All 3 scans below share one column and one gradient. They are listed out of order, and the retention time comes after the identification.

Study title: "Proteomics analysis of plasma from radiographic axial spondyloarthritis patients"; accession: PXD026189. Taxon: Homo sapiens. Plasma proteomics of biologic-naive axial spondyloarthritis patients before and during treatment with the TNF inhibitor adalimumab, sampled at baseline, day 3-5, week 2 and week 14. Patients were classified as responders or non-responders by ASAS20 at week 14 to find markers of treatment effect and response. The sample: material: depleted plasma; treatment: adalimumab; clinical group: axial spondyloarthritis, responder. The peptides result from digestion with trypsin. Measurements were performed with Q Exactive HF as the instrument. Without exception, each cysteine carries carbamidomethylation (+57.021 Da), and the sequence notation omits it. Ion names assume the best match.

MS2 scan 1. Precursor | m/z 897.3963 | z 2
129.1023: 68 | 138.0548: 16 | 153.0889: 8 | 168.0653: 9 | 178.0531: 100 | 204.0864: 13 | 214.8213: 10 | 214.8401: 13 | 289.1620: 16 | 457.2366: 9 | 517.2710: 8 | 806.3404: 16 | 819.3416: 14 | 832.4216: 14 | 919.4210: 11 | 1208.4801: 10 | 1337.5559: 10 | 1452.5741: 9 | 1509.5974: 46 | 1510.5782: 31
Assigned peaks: 289.1620 = y2 +NR, 517.2710 = y4 +VE, 806.3404 = y6 +CE, 919.4210 = y7 +L, 1208.4801 = y9 +CQ[Deamidated], 1337.5559 = y10 +E, 1452.5741 = y11 +D, 1509.5974 = y12 +G, 819.3416 = y13^2 +K, 457.2366 = b5, 129.1023 = a2
Top candidate: GVKGDECQ[Deamidated]LCEVENR
Assignment confidence: 98%
Retention time: 30.8 min

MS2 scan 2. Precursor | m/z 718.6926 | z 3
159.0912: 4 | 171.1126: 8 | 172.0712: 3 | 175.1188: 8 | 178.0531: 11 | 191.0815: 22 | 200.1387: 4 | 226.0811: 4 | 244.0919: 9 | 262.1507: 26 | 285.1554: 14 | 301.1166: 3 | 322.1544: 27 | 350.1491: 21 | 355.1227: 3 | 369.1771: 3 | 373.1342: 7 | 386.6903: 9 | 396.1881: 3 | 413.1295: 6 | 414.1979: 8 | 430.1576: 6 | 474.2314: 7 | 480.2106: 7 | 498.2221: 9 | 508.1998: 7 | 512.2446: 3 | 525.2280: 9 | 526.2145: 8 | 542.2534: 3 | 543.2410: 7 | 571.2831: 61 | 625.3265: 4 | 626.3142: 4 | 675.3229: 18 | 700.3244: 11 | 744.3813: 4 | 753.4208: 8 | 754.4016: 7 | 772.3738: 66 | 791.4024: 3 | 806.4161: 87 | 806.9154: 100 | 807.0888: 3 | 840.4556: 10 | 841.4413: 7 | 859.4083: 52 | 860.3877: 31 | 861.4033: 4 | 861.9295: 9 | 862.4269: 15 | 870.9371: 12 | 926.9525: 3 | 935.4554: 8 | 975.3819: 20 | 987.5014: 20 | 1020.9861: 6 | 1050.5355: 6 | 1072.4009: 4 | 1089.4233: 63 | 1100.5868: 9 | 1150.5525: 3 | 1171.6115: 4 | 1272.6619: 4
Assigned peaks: 175.1188 = y1 +R, 262.1507 = y2 +S, 675.3229 = y6, 772.3738 = y7 +P, 386.6903 = y7^2, 859.4083 = y8 +S, 987.5014 = y9 +K, 1100.5868 = y10 +L, 1272.6619 = y12 +TA, 806.4161 = y16^2, 870.9371 = y17^2 +E, 935.4554 = y18^2 +Q[Deamidated], 1020.9861 = y20^2 +GN, 171.1126 = b2 +LG, 285.1554 = b3 +N, 414.1979 = b4 +Q[Deamidated], 543.2410 = b5 +E, 861.9295 = y17-H2O^2, 862.4269 = y17-NH3^2, 926.9525 = y18-NH3^2, 396.1881 = b4-H2O, 525.2280 = b5-H2O, 526.2145 = b5-NH3, 172.0712 = internal GN, 244.0919 = internal NQ[Deamidated], 355.1227 = internal NQ[Deamidated]E-H2O, 373.1342 = internal NQ[Deamidated]E, 430.1576 = internal GNQ[Deamidated]E, 512.2446 = internal PGGQTA, 806.9154 = y16^2 13C
Top candidate: LGNQ[Deamidated]EPGGQTALKSPPGVCSR
Assignment confidence: 98%
Retention time: 34.4 min

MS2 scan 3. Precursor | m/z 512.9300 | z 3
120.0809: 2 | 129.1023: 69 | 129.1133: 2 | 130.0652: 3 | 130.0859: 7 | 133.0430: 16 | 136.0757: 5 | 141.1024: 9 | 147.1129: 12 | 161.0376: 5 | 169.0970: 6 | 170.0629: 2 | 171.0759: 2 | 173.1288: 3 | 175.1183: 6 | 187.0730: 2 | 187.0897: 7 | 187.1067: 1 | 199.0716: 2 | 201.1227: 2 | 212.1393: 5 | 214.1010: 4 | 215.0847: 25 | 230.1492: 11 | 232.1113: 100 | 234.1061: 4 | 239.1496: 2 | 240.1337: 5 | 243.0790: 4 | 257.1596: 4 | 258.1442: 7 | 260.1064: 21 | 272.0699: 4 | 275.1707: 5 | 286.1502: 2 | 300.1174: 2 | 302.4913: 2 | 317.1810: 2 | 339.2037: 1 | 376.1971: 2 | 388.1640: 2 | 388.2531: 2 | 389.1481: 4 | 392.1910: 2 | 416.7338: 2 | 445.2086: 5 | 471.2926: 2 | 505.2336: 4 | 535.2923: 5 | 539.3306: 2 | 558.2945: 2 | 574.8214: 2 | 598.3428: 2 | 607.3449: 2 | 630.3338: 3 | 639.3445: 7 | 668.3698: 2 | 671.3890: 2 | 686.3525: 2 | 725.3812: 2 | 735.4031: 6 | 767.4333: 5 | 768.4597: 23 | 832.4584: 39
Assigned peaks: 147.1129 = y1 +K, 275.1707 = y2 +Q, 388.2531 = y3 +I, 535.2923 = y4 +M[Oxidation], 735.4031 = y6 +SL, 832.4584 = y7 +P, 416.7338 = y7^2, 574.8214 = y10^2 +STK, 639.3445 = y11^2 +Q[Deamidated], 260.1064 = b2 +CV, 389.1481 = b3 +Q[Deamidated], 445.2086 = b8^2, 129.1023 = y1-H2O, 130.0859 = y1-NH3, 257.1596 = y2-H2O, 258.1442 = y2-NH3, 471.2926 = y4-CH4SO, 768.4597 = y7-CH4SO, 607.3449 = y11-CH4SO^2, 630.3338 = y11-H2O^2, 133.0430 = a1, 232.1113 = a2, 173.1288 = internal SL-CO, 201.1227 = internal SL, 212.1393 = internal TK-H2O, 230.1492 = internal TK, 317.1810 = internal STK, 558.2945 = internal PSLM[Oxidation]I, 686.3525 = internal PSLM[Oxidation]IQ
Top candidate: CVQ[Deamidated]STKPSLM[Oxidation]IQK
Assignment confidence: 98%
Retention time: 26.4 min